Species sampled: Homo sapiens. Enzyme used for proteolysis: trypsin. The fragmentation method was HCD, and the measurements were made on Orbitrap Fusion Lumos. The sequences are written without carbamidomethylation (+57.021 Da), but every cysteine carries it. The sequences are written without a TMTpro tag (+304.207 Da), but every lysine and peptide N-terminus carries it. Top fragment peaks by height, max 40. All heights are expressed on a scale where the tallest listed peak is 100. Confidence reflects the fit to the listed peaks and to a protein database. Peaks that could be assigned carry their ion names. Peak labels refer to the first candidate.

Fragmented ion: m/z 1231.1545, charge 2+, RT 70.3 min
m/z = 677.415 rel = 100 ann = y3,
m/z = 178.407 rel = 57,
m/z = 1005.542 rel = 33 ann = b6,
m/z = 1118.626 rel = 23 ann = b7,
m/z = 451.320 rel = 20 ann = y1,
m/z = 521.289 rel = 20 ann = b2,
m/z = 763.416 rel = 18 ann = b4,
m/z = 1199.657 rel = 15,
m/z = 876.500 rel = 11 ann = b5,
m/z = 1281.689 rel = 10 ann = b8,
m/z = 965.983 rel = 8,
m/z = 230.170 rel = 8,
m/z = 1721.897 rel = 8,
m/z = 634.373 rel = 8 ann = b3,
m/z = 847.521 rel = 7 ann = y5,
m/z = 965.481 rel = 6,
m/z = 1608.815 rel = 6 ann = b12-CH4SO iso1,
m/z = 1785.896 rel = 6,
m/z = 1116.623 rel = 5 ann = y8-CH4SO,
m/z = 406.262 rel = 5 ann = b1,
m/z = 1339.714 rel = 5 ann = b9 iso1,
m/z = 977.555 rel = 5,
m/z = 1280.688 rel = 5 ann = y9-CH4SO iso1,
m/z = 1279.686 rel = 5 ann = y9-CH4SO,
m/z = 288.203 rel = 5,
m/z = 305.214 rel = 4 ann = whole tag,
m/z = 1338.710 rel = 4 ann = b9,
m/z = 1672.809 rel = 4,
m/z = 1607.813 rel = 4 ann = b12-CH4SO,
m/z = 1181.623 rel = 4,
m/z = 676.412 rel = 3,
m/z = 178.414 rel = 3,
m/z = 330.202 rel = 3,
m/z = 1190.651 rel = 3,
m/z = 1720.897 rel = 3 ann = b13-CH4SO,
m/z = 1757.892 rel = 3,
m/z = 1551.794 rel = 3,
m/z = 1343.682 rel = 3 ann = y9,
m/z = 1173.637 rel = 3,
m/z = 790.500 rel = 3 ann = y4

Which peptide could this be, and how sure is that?
TDIELEIYGM[Oxidation]EGIPEK
How sure: 99%